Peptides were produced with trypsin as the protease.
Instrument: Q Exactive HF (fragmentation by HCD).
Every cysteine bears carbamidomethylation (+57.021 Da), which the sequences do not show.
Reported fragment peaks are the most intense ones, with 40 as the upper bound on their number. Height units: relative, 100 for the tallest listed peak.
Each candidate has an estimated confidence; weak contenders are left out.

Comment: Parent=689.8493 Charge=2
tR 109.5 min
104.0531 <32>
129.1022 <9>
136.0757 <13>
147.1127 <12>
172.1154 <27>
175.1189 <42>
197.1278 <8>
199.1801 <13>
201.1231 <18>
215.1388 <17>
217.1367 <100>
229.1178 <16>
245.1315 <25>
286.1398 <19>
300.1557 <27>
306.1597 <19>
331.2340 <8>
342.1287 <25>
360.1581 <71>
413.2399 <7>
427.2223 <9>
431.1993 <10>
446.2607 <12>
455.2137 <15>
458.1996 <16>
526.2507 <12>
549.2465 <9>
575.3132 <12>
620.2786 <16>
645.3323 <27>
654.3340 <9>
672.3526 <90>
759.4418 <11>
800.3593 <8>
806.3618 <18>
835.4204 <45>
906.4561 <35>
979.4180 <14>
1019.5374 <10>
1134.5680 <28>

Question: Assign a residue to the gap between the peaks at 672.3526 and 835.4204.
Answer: The gap comes to 163.0678. The residue that fits is tyrosine (Y), residue mass 163.0633.

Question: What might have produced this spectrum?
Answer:
1) MLDLAYPEDIAK (0.99)

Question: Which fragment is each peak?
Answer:
104.0531 immonium M
129.1022 y1-H2O
136.0757 immonium Y
147.1127 y1
201.1231 y2-NH3
217.1367 a2
229.1178 int. LD
245.1315 b2
300.1557 int. DLA
331.2340 y3
342.1287 int. PED
360.1581 b3
413.2399 int. LDLA
446.2607 y4
455.2137 int. PEDI
526.2507 int. PEDIA
672.3526 y6
835.4204 y7
906.4561 y8
1019.5374 y9
1134.5680 y10

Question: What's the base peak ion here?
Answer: The signal at m/z 217.1367 corresponds to a2, namely the first 2 residues (ML), charge 1+, minus CO.

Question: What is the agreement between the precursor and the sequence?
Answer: Theory gives m/z 689.8498; the error is then -0.7 ppm.

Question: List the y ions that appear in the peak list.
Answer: y1, y3, y4, y6, y7, y8, y9 and y10.

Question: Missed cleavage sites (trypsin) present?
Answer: No site was missed.